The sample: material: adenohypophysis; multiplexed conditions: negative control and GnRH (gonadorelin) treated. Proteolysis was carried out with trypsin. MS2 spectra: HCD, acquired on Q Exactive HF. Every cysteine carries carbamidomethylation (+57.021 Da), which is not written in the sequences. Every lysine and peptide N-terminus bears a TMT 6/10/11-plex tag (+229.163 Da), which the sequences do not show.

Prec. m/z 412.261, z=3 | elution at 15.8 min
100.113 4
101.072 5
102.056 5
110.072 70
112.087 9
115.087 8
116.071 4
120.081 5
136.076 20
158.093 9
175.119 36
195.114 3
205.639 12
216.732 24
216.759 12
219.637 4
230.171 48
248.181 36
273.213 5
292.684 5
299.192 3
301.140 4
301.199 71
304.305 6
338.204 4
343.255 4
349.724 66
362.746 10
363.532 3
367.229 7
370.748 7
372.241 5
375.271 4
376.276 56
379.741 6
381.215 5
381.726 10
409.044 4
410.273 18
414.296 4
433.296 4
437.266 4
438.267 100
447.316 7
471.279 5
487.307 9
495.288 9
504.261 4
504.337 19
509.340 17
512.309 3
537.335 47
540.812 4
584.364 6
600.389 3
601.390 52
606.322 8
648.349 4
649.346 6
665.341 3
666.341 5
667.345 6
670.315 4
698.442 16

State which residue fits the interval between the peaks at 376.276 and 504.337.
gap=128.061; residue=glutamine (Q); residue mass=128.059

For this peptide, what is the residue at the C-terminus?
Lysine [K].

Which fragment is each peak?
376.276 (y1 +K), 504.337 (y2 +Q), 601.390 (y3 +P), 301.199 (y3 2+), 698.442 (y4 +P), 349.724 (y4 2+), 438.267 (b2 +AH), 219.637 (b2 2+), 537.335 (b3 +V), 487.307 (y2-NH3), 584.364 (y3-NH3), 292.684 (y3-NH3 2+), 273.213 (a1), 410.273 (a2), 509.340 (a3), 195.114 (int(PP)), 101.072 (imm. Q), 110.072 (imm. H), 230.171 (intact tag)

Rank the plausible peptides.
AHVPPQK
Estimated confidence: firm